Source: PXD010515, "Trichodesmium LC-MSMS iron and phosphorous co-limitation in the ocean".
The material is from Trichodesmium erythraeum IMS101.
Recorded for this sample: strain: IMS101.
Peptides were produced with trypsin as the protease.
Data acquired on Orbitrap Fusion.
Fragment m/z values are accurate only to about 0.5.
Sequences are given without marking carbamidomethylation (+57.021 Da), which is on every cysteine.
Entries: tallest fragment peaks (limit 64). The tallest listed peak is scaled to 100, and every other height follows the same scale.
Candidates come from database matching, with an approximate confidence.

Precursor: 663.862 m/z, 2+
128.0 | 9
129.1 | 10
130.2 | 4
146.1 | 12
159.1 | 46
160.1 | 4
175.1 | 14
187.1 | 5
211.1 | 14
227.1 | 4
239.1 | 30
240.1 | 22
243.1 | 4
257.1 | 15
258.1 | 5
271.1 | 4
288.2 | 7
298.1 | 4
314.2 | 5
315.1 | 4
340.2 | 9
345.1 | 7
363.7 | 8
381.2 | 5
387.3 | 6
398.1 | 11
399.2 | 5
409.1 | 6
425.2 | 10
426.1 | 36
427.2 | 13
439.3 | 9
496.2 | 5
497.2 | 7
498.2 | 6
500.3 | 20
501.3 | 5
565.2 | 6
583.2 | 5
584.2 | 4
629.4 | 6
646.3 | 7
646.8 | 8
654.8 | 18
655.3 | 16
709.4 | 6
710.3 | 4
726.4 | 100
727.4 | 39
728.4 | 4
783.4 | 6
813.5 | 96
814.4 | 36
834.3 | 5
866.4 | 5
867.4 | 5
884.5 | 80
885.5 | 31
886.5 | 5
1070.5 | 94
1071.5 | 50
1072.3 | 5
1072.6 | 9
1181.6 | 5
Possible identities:
1) QQWASPELVIR | firm, 99%
Modifications: none; Formula: C60H95N17O17; Calculated mass: 1325.7092 Da; Bond coverage: 9 of 10; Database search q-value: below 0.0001; Protein: Alpha-glucosidase (Tery_4624, Q10VX8); Species: Trichodesmium erythraeum; Precursor neutral mass: 1325.709 Da
Assignments:
159.1,immonium W
175.1,y1
239.1,b2-H2O
257.1,b2
271.1,y2-NH3
288.2,y2
363.7,y6^2
387.3,y3
398.1,y7-H2O^2
425.2,b3-H2O
426.1,b3-NH3
427.2,b3-NH3 M+1
496.2,b4-H2O
497.2,b4-NH3
500.3,y4
501.3,y4 M+1
583.2,b5-H2O
629.4,y5
654.8,prec-H2O^2
709.4,y6-NH3
726.4,y6
727.4,y6 M+1
813.5,y7
814.4,y7 M+1
866.4,y8-H2O
884.5,y8
885.5,y8 M+1
1070.5,y9
1071.5,y9 M+1
1181.6,y10-NH3